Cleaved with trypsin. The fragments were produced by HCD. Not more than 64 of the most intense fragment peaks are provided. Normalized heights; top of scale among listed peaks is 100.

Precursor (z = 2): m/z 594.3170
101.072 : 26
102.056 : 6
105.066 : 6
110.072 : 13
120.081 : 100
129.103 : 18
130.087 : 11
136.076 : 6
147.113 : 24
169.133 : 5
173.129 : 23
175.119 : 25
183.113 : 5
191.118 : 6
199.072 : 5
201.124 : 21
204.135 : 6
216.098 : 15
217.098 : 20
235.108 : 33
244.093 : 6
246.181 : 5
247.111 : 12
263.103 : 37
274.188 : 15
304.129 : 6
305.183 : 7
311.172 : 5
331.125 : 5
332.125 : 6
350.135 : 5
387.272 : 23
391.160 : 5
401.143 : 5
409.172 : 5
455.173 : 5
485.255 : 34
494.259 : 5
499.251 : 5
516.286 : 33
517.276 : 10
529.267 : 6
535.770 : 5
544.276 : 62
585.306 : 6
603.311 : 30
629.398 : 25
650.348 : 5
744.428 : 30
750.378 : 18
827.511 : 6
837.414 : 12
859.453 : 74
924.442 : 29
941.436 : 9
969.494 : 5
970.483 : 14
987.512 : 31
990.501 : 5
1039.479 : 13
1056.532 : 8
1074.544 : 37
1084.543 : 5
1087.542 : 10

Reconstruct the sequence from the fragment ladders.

In neutral form, the 2+ precursor at m/z 594.3170 has a mass of 1186.619 Da.

Series: y; read from: C-terminus; start: water plus a proton (19.018):
y1 175.119: +156.101 = R
y2 274.188: +99.069 = V
y3 387.272: +113.084 = L/I
y5 629.398: +242.126 = a gap that could be E + L/I, or K + N
y6 744.428: +115.030 = D
y7 859.453: +115.025 = D
y8 987.512: +128.059 = Q
y9 1074.544: +87.032 = S
Gap from the last y ion to MH+: 113.08 = L/I

Reading, N- to C-terminus: LSQDD<242.126>LVR (unresolved stretches are given as masses). L = Leu or Ile.

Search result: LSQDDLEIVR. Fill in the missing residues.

LE accounts for the 242.126 gap (calc. 242.127).
Whole peptide: calculated 1186.619 Da, measured 1186.619.

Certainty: 99%
Assigned peaks: 175.119 is y1; 274.188 is y2; 387.272 is y3; 629.398 is y5; 744.428 is y6; 859.453 is y7; 987.512 is y8; 494.259 is y8++; 1074.544 is y9; 201.124 is b2; 969.494 is y8-H2O; 970.483 is y8-NH3; 485.255 is y8-H2O++; 1056.532 is y9-H2O; 529.267 is y9-NH3++; 183.113 is b2-H2O; 311.172 is b3-H2O; 173.129 is a2; 331.125 is internal-SQD; 101.072 is immonium Q; 102.056 is immonium E